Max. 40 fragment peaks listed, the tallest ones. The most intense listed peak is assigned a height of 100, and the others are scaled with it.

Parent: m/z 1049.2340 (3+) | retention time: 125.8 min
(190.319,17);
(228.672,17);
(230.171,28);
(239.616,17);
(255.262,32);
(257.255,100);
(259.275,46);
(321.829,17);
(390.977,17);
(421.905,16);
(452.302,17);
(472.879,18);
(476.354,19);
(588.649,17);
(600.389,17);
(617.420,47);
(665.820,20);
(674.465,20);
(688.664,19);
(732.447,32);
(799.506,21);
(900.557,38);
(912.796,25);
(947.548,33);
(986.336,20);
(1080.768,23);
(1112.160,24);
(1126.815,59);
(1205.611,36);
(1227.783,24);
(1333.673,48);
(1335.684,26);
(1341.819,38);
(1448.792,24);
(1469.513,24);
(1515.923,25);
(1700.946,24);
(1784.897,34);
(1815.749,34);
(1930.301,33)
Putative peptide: [TMT6plex]-K[TMT6plex]SPELTLNDENIQEETNDQIK[TMT6plex], 90%
Mods: a TMT 6/10/11-plex tag on the N-terminus, a TMT 6/10/11-plex tag on K1 and a TMT 6/10/11-plex tag on K21
Theoretical neutral mass: 3144.6759 Da
Error: +1.4 ppm
Protein match: Lysine-specific demethylase 8 (MGAL_10B018325, A0A8B6EKY0)
Annotated peaks: tag ion at 230.171, y_3-NH3 at 600.389, y_3 at 617.420, b_2 at 674.465, y_4 at 732.447, b_4 at 900.557, y_6 at 947.548, y_8 at 1205.611, b_7 at 1227.783, y_9 at 1333.673, b_8 at 1341.819

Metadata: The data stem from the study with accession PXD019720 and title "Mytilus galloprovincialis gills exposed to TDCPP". Organism: Mytilus galloprovincialis. The sample: run type: fraction series; material: gills; mixed conditions: control, solvent control (acetone) and TDCPP 10 µg/L at 7 and 28 days; extract: high pH reversed-phase peptide fraction; fraction: fraction 3. Protease used: trypsin. Measurements were performed with LTQ Orbitrap Elite as the instrument.